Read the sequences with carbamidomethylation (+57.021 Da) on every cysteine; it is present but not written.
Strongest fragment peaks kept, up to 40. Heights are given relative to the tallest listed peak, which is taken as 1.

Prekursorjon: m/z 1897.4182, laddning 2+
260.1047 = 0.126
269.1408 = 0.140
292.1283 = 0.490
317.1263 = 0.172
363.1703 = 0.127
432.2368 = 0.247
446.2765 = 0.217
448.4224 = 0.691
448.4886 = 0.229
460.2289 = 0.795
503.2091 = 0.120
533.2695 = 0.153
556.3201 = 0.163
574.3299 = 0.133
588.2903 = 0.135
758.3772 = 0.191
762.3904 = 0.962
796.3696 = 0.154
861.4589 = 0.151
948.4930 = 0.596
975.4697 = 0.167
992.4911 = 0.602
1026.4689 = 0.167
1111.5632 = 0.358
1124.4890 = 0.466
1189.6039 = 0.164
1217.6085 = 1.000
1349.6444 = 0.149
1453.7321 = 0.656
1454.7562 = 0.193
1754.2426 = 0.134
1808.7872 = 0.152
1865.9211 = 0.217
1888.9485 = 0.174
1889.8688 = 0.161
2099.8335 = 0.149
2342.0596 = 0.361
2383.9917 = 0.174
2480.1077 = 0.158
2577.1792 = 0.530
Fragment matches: y3 446.2765, y4 574.3299, y6 762.3904, y7 861.4589, y8 948.4930, y9 1111.5632, y13 1453.7321, y23 2577.1792, b5 533.2695, b7 758.3772, b9 992.4911, b11 1217.6085, b17 1865.9211, y4-H2O 556.3201, b9-NH3 975.4697, a11 1189.6039, int. CV 260.1047, int. YQ 292.1283, int. GMQ 317.1263, int. PQPH 460.2289
Candidates, best first:
- AAVYQPQPHPQPPPYGHCVTDSGVVYSVGMQWLK	0.90
Modified residues: only the fixed ones
Formula: C173H253N45O48S2
Theoretical neutral mass: 3792.8181 Da
Precursor mass error: +1.0 ppm
Bonds covered: 12 of 33
Taxon: Homo sapiens
Neutral mass: 3792.822 Da

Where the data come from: The origin of the sample is Homo sapiens. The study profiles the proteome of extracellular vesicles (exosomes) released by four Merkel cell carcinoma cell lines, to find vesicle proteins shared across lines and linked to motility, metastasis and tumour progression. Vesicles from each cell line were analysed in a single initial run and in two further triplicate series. The sample: health: Merkel cell carcinoma; material: extracellular vesicles (exosomes) from cell culture; strain: MCC13. The peptides result from digestion with trypsin. Fragmentation used: HCD.